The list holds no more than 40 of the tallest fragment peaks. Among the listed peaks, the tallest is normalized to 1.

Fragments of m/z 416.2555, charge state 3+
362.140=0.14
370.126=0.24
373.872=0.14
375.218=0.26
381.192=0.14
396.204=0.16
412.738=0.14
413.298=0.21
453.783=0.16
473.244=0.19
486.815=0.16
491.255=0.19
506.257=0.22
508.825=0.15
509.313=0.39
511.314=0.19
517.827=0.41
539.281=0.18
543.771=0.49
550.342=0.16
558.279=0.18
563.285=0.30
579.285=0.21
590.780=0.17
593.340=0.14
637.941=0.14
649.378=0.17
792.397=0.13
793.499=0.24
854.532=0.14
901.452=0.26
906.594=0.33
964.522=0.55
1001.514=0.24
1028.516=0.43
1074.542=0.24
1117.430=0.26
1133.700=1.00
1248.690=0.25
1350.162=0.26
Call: [Acetyl]-AVQISKKRKF (confidence 90%)
Calculated mass: 1245.7557 Da
Explained intensity: 29%
Source protein: Small ribosomal subunit protein uS3 (RPS3, P23396)
Position in protein: 2-11
Taxon: Homo sapiens
Neutral mass: 1245.745 Da
Ion assignments:
413.298,internal-KKR
453.783,y7(2+)
508.825,y8-H2O(2+)
509.313,y8-NH3(2+)
517.827,y8(2+)
793.499,y6
906.594,y7
1133.700,y9

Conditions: The sample was sourced from Homo sapiens. Sample conditions: material: pleural effusion cells; clinical group: epithelioid malignant pleural mesothelioma; extract: HLA class I peptides (W6/32 immunoprecipitation). The peptides were measured without protease digestion. Instrument = Bruker Daltonics timsTOF series.